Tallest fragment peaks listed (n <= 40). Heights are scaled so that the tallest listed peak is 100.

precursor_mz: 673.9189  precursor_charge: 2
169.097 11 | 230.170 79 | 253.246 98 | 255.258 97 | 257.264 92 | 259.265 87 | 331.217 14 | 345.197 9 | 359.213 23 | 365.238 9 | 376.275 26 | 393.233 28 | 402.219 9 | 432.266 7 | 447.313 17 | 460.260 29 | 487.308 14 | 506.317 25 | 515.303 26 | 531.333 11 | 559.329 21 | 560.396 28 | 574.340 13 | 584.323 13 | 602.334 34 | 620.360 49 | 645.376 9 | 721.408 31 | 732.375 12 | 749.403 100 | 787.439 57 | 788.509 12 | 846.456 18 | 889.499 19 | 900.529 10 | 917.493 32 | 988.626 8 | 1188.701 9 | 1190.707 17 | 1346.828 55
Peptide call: [+229.1629]-ETVLDLAK[+229.1629]
Assignment confidence: high
PTMs: a TMT 6/10/11-plex tag on the N-terminus and a TMT 6/10/11-plex tag on K8
Calculated mass: 1345.8223 Da
Mass error: +0.7 ppm
Bond coverage: 6 of 7
From protein: Sm-like protein lsm7 (KIW84_044960, A0A9D5AR30)
Location: 18-25
Observed mass: 1345.823 Da
Residues the ladder does not order: L4-D5
Fragment assignments:
230.170 whole tag
331.217 a1
359.213 b1
376.275 y1
432.266 a2
447.313 y2
460.260 b2
531.333 a3
559.329 b3
560.396 y3
787.439 b5
788.509 y5
900.529 b6
988.626 y7
1346.828 prec

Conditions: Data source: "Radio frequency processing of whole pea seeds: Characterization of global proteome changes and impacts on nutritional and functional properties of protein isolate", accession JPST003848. Sample species: Lathyrus oleraceus subsp. oleraceus. Recorded for this sample: material: seed protein isolate. Digestion of the proteins employed trypsin. Data acquired on Q Exactive.